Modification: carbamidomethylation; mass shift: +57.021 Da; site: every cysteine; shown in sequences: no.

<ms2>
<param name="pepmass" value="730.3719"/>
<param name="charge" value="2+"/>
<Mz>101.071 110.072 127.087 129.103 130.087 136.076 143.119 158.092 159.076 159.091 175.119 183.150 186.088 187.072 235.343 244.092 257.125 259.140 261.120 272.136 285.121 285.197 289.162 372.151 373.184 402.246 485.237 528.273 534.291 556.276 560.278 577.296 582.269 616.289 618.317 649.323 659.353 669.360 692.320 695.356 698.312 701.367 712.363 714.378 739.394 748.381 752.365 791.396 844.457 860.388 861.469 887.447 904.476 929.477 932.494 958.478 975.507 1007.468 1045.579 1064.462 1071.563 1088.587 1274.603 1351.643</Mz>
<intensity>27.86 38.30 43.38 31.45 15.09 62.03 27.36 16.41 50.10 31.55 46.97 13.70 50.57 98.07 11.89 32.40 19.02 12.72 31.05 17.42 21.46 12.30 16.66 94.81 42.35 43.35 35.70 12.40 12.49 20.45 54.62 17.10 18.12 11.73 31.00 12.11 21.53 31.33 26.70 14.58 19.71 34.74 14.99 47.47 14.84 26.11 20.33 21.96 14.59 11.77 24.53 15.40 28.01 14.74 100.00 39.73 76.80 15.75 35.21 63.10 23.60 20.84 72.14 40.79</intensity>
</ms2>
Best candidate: DAGQIALVDGDSK(carb)K - good, 90%
Mods: carbamylation on K13; Intensity explained: 39%; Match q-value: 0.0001; Taxon: Pseudomonas aeruginosa; Stretches of unproven order: D1-A2, G10-K14
Annotated peaks: 101.071 imm(Q); 129.103 y1-H2O; 130.087 y1-NH3; 159.076 a2; 187.072 b2; 244.092 b3; 257.125 internal-AGQ; 372.151 b4; 485.237 b5; 556.276 b6; 560.278 y5-NH3; 577.296 y5; 669.360 b7; 692.320 y6; 791.396 y7; 887.447 y8-NH3; 904.476 y8; 958.478 y9-NH3; 975.507 y9; 1071.563 y10-NH3; 1088.587 y10

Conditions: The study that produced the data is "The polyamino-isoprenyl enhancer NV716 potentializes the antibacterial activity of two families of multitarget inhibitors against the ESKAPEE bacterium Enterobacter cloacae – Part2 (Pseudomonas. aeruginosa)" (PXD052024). The sample comes from Pseudomonas aeruginosa BWHPSA046. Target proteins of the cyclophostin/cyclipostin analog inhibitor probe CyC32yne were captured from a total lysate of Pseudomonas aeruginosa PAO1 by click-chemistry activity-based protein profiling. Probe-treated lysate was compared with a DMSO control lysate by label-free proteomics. Proteolysis: trypsin. For these measurements the instrument was Q Exactive Plus. Fragment m/z values are singly charged equivalents where a charge could be assigned, and as recorded otherwise.